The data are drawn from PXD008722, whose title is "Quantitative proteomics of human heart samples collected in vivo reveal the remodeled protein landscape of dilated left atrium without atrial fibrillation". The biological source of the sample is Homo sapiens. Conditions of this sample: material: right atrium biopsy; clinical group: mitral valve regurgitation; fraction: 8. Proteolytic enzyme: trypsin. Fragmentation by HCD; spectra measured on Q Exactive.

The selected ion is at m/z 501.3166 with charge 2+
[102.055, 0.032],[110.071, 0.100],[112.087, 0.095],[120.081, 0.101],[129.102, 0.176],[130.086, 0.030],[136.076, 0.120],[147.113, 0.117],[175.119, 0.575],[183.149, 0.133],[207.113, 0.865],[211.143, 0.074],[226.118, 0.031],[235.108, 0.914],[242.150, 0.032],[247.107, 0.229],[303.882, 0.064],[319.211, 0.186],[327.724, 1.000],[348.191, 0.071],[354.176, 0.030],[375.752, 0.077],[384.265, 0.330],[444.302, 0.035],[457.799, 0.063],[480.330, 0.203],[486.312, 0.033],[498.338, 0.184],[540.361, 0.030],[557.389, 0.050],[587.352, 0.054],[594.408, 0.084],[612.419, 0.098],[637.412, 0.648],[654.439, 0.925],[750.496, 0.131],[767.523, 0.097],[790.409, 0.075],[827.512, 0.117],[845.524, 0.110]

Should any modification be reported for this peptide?
Nope.

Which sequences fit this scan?
SFLPLIRR
Posterior probability: 99%
Competing matches: nothing close

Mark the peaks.
175.12: y1+ | 444.30: y3+ | 557.39: y4+ | 654.44: y5+ | 327.72: y5++ | 767.52: y6+ | 384.27: y6++ | 457.80: y7++ | 235.11: b2+ | 348.19: b3+ | 827.51: b7+ | 540.36: y4-NH3+ | 637.41: y5-NH3+ | 319.21: y5-NH3++ | 750.50: y6-NH3+ | 375.75: y6-NH3++ | 207.11: a2+ | 183.15: int(LP-CO) | 211.14: int(LP) | 480.33: int(PLIR) | 112.09: R-NH3 immonium | 120.08: F immonium

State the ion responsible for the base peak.
The peak at m/z 327.724 comes from y5++, that is, the last 5 residues (PLIRR), charge 2+.